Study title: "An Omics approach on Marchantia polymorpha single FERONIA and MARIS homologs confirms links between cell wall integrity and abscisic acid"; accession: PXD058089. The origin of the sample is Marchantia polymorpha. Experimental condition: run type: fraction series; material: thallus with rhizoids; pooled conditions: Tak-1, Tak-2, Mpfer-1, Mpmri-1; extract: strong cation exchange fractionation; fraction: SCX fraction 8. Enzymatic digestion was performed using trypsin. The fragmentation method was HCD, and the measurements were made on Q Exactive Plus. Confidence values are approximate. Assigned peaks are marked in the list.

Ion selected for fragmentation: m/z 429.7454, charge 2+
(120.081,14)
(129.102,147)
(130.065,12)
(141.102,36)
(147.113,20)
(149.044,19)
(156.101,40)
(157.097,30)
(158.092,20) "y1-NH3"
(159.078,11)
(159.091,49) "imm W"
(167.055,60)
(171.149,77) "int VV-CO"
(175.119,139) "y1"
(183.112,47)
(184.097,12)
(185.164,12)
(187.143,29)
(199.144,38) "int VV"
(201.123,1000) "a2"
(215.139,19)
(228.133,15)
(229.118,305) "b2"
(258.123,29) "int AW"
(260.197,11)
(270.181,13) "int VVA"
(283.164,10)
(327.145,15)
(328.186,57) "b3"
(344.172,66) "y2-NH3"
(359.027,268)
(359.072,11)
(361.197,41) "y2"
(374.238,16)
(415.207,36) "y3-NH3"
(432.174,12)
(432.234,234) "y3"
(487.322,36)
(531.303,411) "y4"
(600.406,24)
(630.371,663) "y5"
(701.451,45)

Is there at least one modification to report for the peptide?
No, there is none to report.

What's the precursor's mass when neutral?
The expression (m/z − 1.00728) × 2 evaluates to 857.476 Da.

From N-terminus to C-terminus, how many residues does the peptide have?
Peptide length = 7 residues.

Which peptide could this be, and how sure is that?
{"DIVVAWR": 0.99}